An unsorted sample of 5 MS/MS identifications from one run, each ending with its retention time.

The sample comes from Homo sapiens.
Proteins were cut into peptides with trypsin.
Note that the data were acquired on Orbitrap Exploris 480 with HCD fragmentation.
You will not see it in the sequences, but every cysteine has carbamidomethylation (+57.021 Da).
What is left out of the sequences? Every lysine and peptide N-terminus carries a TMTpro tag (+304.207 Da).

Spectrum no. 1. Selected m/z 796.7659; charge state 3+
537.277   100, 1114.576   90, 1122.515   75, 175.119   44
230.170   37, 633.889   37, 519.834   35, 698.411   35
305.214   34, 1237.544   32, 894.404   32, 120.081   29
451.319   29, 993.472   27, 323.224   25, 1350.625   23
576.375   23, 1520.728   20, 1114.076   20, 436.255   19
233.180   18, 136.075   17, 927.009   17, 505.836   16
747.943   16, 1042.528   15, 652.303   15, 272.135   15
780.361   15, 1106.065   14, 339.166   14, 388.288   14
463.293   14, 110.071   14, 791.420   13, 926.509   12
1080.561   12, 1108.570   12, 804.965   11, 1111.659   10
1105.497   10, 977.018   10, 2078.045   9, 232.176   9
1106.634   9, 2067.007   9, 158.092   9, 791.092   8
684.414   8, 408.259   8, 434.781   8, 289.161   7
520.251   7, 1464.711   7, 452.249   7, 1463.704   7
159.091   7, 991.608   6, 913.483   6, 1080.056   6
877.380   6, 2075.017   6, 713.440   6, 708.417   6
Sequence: MKGLIDEVNQDFTNR, probability 0.99
Peak annotations:
537.277   100 [y4], 1114.576   90 [none], 1122.515   75 [y9], 175.119   44 [y1]
230.170   37 [none], 633.889   37 [b6(2+)], 519.834   35 [b4(2+)], 698.411   35 [b7(2+)]
305.214   34 [intact tag], 1237.544   32 [y10], 894.404   32 [y7], 120.081   29 [imm F]
451.319   29 [none], 993.472   27 [y8], 323.224   25 [none], 1350.625   23 [y11]
576.375   23 [b5(2+)], 1520.728   20 [y13], 1114.076   20 [none], 436.255   19 [b1]
233.180   18 [none], 136.075   17 [none], 927.009   17 [b11(2+)+i], 505.836   16 [none]
747.943   16 [b8(2+)], 1042.528   15 [none], 652.303   15 [y5], 272.135   15 [y2-NH3]
780.361   15 [y6], 1106.065   14 [none], 339.166   14 [none], 388.288   14 [none]
463.293   14 [b3(2+)], 110.071   14 [none], 791.420   13 [precursor-NH3(3+)+i], 926.509   12 [b11(2+)]
1080.561   12 [none], 1108.570   12 [none], 804.965   11 [b9(2+)], 1111.659   10 [none]
1105.497   10 [y9-NH3], 977.018   10 [y14(2+)], 2078.045   9 [none], 232.176   9 [none]
1106.634   9 [none], 2067.007   9 [none], 158.092   9 [y1-NH3], 791.092   8 [precursor-NH3(3+)]
684.414   8 [none], 408.259   8 [a1], 434.781   8 [b2(2+)], 289.161   7 [y2]
520.251   7 [y4-NH3], 1464.711   7 [y12+i], 452.249   7 [none], 1463.704   7 [y12]
159.091   7 [none], 991.608   6 [none], 913.483   6 [none], 1080.056   6 [none]
877.380   6 [y7-NH3], 2075.017   6 [none], 713.440   6 [none], 708.417   6 [none]
RT (min): 87.2

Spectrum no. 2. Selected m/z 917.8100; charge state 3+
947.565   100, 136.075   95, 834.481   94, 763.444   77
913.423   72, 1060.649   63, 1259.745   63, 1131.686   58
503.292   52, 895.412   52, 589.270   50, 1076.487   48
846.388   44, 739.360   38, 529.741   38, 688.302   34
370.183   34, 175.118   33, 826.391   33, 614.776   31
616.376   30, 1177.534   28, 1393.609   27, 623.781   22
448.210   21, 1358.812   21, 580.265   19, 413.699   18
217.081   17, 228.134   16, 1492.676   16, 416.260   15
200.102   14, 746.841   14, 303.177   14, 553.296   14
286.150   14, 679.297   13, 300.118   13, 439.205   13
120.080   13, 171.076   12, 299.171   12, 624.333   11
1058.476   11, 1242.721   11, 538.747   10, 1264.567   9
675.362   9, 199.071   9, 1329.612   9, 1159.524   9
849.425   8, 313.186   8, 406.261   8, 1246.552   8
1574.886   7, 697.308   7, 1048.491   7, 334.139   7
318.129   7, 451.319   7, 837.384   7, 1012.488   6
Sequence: TM[+15.9949]ADSSYTSEVQAILAFLSLQR, probability 0.99
Peak annotations:
947.565   100 [y8], 136.075   95 [imm Y], 834.481   94 [y7], 763.444   77 [y6]
913.423   72 [b6], 1060.649   63 [y9], 1259.745   63 [y11], 1131.686   58 [y10]
503.292   52 [y4], 895.412   52 [b6-H2O], 589.270   50 [none], 1076.487   48 [b7]
846.388   44 [none], 739.360   38 [b4], 529.741   38 [none], 688.302   34 [none]
370.183   34 [none], 175.118   33 [y1], 826.391   33 [b5], 614.776   31 [none]
616.376   30 [y5], 1177.534   28 [b8], 1393.609   27 [b10], 623.781   22 [none]
448.210   21 [none], 1358.812   21 [y12], 580.265   19 [none], 413.699   18 [none]
217.081   17 [int SE], 228.134   16 [int VQ], 1492.676   16 [b11], 416.260   15 [y3]
200.102   14 [int QA], 746.841   14 [none], 303.177   14 [y2], 553.296   14 [b2]
286.150   14 [y2-NH3], 679.297   13 [none], 300.118   13 [int TSE-H2O], 439.205   13 [none]
120.080   13 [imm F], 171.076   12 [none], 299.171   12 [int VQA], 624.333   11 [b3]
1058.476   11 [b7-H2O], 1242.721   11 [y11-NH3], 538.747   10 [none], 1264.567   9 [b9]
675.362   9 [b4-CH4SO], 199.071   9 [int SE-H2O], 1329.612   9 [b10-CH4SO], 1159.524   9 [b8-H2O]
849.425   8 [b6-CH4SO], 313.186   8 [int QAI], 406.261   8 [b1], 1246.552   8 [b9-H2O]
1574.886   7 [y14], 697.308   7 [none], 1048.491   7 [a7], 334.139   7 [none]
318.129   7 [int TSE], 451.319   7 [none], 837.384   7 [none], 1012.488   6 [b7-CH4SO]
RT (min): 106.7

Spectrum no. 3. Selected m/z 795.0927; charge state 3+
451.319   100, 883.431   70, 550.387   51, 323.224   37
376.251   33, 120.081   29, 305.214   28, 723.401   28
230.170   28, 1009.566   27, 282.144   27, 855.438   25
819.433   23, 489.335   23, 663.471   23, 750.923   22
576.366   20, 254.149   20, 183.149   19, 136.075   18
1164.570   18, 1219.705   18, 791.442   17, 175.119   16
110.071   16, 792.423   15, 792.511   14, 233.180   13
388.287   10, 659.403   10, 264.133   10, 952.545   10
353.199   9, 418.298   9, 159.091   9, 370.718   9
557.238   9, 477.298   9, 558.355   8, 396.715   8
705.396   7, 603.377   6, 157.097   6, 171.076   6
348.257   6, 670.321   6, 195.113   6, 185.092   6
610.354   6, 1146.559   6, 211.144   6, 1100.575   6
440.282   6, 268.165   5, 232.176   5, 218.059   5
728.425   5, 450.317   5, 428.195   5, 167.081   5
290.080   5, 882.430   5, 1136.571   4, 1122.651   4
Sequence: ALSM[+15.9949]CPPSPLGCELVK, probability 0.99
Peak annotations:
451.319   100 [y1], 883.431   70 [b5], 550.387   51 [y2], 323.224   37 [none]
376.251   33 [b1], 120.081   29 [none], 305.214   28 [intact tag], 723.401   28 [b4]
230.170   28 [none], 1009.566   27 [y6], 282.144   27 [int PPS], 855.438   25 [a5]
819.433   23 [b5-CH4SO], 489.335   23 [b2], 663.471   23 [y3], 750.923   22 [y11(2+)]
576.366   20 [b3], 254.149   20 [none], 183.149   19 [int PL-CO], 136.075   18 [none]
1164.570   18 [b8], 1219.705   18 [y8], 791.442   17 [none], 175.119   16 [none]
110.071   16 [none], 792.423   15 [none], 792.511   14 [y4], 233.180   13 [none]
388.287   10 [none], 659.403   10 [b4-CH4SO], 264.133   10 [int PPS-H2O], 952.545   10 [y5]
353.199   9 [none], 418.298   9 [none], 159.091   9 [none], 370.718   9 [none]
557.238   9 [int PLGCE], 477.298   9 [none], 558.355   8 [b3-H2O], 396.715   8 [none]
705.396   7 [b4-H2O], 603.377   6 [none], 157.097   6 [int PS-CO], 171.076   6 [none]
348.257   6 [a1], 670.321   6 [int PLGCEL], 195.113   6 [int PP], 185.092   6 [int PS]
610.354   6 [y8(2+)], 1146.559   6 [b8-H2O], 211.144   6 [int PL], 1100.575   6 [b8-CH4SO]
440.282   6 [none], 268.165   5 [int PLG], 232.176   5 [none], 218.059   5 [int GC]
728.425   5 [none], 450.317   5 [none], 428.195   5 [int PLGC], 167.081   5 [int PS-H2O]
290.080   5 [int CE], 882.430   5 [none], 1136.571   4 [a8], 1122.651   4 [y7]
RT (min): 87.5

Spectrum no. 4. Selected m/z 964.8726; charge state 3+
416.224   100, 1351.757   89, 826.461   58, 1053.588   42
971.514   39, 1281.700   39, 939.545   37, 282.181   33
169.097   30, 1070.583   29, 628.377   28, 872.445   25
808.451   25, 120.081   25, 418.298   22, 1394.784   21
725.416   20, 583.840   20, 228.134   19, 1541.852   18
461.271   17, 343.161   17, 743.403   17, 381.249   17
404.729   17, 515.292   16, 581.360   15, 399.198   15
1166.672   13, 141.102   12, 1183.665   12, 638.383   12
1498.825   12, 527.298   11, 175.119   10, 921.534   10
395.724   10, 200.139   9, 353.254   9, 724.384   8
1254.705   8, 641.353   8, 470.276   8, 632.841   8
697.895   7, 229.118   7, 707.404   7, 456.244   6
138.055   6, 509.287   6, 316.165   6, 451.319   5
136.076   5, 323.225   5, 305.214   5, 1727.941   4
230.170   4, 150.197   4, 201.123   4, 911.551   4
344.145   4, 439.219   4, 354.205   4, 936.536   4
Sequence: LYGSTLNIDLFPALVVEDLVPGSR, probability 0.99
Peak annotations:
416.224   100 [y4], 1351.757   89 [y13], 826.461   58 [b5], 1053.588   42 [b7]
971.514   39 [y9], 1281.700   39 [b9], 939.545   37 [b6], 282.181   33 [int PAL]
169.097   30 [int PA], 1070.583   29 [y10], 628.377   28 [y6], 872.445   25 [y8]
808.451   25 [b5-H2O], 120.081   25 [imm F], 418.298   22 [b1], 1394.784   21 [b10]
725.416   20 [b4], 583.840   20 [none], 228.134   19 [int LN], 1541.852   18 [b11]
461.271   17 [none], 343.161   17 [int NID], 743.403   17 [y7], 381.249   17 [int PALV]
404.729   17 [none], 515.292   16 [y5], 581.360   15 [b2], 399.198   15 [y4-NH3]
1166.672   13 [b8], 141.102   12 [int PA-CO], 1183.665   12 [y11], 638.383   12 [b3]
1498.825   12 [y14], 527.298   11 [none], 175.119   10 [y1], 921.534   10 [b6-H2O]
395.724   10 [none], 200.139   9 [int LN-CO], 353.254   9 [none], 724.384   8 [none]
1254.705   8 [y12], 641.353   8 [none], 470.276   8 [none], 632.841   8 [none]
697.895   7 [none], 229.118   7 [int ID], 707.404   7 [b4-H2O], 456.244   6 [int LNID]
138.055   6 [none], 509.287   6 [none], 316.165   6 [int FPA], 451.319   5 [none]
136.076   5 [imm Y], 323.225   5 [none], 305.214   5 [intact tag], 1727.941   4 [none]
230.170   4 [none], 150.197   4 [none], 201.123   4 [int ID-CO], 911.551   4 [a6]
344.145   4 [int VED], 439.219   4 [none], 354.205   4 [none], 936.536   4 [none]
RT (min): 107.4

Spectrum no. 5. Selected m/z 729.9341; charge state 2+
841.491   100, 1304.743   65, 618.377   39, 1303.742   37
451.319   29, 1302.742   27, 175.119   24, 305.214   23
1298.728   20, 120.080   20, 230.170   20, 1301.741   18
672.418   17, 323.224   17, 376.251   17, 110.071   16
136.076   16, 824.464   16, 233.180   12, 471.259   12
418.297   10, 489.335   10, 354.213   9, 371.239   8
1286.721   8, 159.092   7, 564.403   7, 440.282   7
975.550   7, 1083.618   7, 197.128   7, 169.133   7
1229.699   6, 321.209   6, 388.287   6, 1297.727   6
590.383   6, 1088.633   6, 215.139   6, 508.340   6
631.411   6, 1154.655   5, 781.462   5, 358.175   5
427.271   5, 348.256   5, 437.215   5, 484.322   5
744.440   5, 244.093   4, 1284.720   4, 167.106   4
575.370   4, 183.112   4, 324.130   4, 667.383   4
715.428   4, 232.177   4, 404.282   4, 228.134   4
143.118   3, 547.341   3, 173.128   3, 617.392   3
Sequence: ALEPPYLPVR, probability 0.99
Peak annotations:
841.491   100 [y7], 1304.743   65 [none], 618.377   39 [b3], 1303.742   37 [none]
451.319   29 [none], 1302.742   27 [none], 175.119   24 [y1], 305.214   23 [intact tag]
1298.728   20 [none], 120.080   20 [none], 230.170   20 [none], 1301.741   18 [none]
672.418   17 [none], 323.224   17 [none], 376.251   17 [b1], 110.071   16 [none]
136.076   16 [imm Y], 824.464   16 [y7-NH3], 233.180   12 [none], 471.259   12 [int PPYL]
418.297   10 [none], 489.335   10 [b2], 354.213   9 [y3-NH3], 371.239   8 [y3]
1286.721   8 [none], 159.092   7 [none], 564.403   7 [none], 440.282   7 [none]
975.550   7 [b6], 1083.618   7 [y9], 197.128   7 [none], 169.133   7 [none]
1229.699   6 [none], 321.209   6 [none], 388.287   6 [none], 1297.727   6 [none]
590.383   6 [a3], 1088.633   6 [b7], 215.139   6 [none], 508.340   6 [none]
631.411   6 [none], 1154.655   5 [none], 781.462   5 [none], 358.175   5 [int PPY]
427.271   5 [none], 348.256   5 [a1], 437.215   5 [none], 484.322   5 [y4]
744.440   5 [y6], 244.093   4 [none], 1284.720   4 [none], 167.106   4 [none]
575.370   4 [none], 183.112   4 [none], 324.130   4 [none], 667.383   4 [int PPYLPV]
715.428   4 [b4], 232.177   4 [none], 404.282   4 [none], 228.134   4 [none]
143.118   3 [none], 547.341   3 [none], 173.128   3 [none], 617.392   3 [none]
RT (min): 84.8